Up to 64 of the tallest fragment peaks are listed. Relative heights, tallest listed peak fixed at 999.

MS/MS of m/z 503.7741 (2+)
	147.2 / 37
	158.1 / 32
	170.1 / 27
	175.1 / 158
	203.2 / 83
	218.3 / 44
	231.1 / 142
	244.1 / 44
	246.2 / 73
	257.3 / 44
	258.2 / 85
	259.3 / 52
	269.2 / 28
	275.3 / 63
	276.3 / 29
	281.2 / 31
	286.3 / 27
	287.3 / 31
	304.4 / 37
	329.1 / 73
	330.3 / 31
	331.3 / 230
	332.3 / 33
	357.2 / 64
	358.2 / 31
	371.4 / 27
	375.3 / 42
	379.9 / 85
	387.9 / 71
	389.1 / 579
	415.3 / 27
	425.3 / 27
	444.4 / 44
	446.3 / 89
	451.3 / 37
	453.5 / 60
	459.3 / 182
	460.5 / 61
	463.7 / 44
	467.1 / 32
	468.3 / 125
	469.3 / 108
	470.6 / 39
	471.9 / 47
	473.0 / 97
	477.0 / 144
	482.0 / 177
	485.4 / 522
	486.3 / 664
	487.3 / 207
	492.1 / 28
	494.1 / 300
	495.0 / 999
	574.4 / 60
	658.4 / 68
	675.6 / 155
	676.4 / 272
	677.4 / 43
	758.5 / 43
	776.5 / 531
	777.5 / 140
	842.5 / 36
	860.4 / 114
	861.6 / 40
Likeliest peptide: TETTKDLAK [very strong]
Modified residues: none
Bond coverage: 6 of 8
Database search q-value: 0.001
Observed mass: 1005.534 Da
Residues the ladder does not order: T1-E2, L7-A8
Fragment annotation:
495.0 → p-18^2
389.1 → y7^2
776.5 → y7
676.4 → b6
331.3 → y3
675.6 → y6
231.1 → b2
777.5 → y7 isotope
860.4 → b8
446.3 → y4
379.9 → y7-18^2
203.2 → a2
574.4 → y5
758.5 → y7-18
677.4 → b6 isotope
861.6 → b8 isotope
147.2 → y1
842.5 → b8-18
415.3 → b4-18

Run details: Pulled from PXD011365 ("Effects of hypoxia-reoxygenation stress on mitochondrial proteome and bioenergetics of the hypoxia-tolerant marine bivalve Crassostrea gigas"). Species sampled: Magallana gigas. Conditions of this sample: material: gill mitochondria. Protease used: trypsin. The fragments were produced by CID. Low-resolution MS/MS; allow 0.5 m/z on fragment masses.